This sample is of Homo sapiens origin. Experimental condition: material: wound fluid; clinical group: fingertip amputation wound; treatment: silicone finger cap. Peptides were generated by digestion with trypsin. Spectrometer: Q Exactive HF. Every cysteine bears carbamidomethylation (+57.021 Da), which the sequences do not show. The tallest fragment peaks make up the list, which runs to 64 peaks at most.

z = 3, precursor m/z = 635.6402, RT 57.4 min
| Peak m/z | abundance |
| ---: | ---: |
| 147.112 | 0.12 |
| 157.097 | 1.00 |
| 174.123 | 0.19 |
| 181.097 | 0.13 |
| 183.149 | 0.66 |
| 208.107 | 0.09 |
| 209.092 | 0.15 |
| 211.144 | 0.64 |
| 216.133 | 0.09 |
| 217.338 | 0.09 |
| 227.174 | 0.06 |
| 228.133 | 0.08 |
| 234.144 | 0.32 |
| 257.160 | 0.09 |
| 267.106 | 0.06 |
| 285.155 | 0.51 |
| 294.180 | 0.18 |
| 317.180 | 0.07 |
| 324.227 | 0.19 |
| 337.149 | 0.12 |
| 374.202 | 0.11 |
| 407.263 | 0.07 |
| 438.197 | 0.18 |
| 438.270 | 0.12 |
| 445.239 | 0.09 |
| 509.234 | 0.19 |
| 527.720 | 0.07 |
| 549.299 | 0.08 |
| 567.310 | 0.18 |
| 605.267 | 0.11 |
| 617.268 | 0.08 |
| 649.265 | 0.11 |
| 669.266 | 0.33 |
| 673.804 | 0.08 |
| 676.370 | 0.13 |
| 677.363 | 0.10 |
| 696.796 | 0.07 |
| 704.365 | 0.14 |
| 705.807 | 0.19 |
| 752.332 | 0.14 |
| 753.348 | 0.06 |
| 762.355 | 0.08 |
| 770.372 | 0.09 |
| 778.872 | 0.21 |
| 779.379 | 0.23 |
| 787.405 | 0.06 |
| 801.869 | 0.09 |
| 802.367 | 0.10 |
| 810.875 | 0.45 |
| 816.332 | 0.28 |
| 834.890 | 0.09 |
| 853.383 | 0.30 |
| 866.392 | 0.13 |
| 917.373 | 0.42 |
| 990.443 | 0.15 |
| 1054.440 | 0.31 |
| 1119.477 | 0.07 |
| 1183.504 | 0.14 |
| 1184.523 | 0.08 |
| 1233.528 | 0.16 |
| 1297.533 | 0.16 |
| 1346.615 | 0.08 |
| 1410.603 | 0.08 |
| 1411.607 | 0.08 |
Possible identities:
  GVQPILNEHTFCAGM(+15.99)SK (confidence 0.99)
Modified residues: oxidation on M15 | Elemental formula: C81H129N23O26S2 | Cleavages seen: 13 of 16 | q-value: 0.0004 | Protein match: Haptoglobin (HP, P00738) | Location: 329-345 | Precursor neutral mass: 1903.899 Da | Cleavage: one end was not made by the enzyme | Residues the ladder does not order: G1-V2, N7-E8, G14-M15
Marked peaks: 157.097 -> b2, 183.149 -> PI-CO internal, 211.144 -> PI internal, 285.155 -> b3, 810.875 -> y14++, 917.373 -> y8, 669.266 -> y6, 234.144 -> y2, 1054.440 -> y9, 853.383 -> y8-CH4SO, 816.332 -> y7, 779.379 -> y14-CH4SO++ 13C, 778.872 -> y14-CH4SO++, 324.227 -> PIL internal, 705.807 -> y12++, 509.234 -> y5, 438.197 -> y4, 567.310 -> PILNE internal, 1233.528 -> y11-CH4SO, 1297.533 -> y11, 990.443 -> y9-CH4SO, 752.332 -> y7-CH4SO, 704.365 -> PILNEH internal, 866.392 -> y15-NH3++, 438.270 -> VQPI internal, 147.112 -> y1, 605.267 -> y6-CH4SO, 649.265 -> y11++, 374.202 -> y4-CH4SO, 802.367 -> y14-NH3++, 257.160 -> a3, 445.239 -> y5-CH4SO, 801.869 -> y14-H2O++, 216.133 -> y2-H2O, 762.355 -> y13++, 617.268 -> y11-CH4SO++, 1411.607 -> y12 13C, 1346.615 -> y12-CH4SO, 228.133 -> VQ internal, 673.804 -> y12-CH4SO++, 1410.603 -> y12, 317.180 -> y3-CH4SO, 1119.477 -> y10-CH4SO, 527.720 -> y9++, 696.796 -> y12-H2O++, 753.348 -> y13-H2O++, 267.106 -> EH internal, 227.174 -> IL internal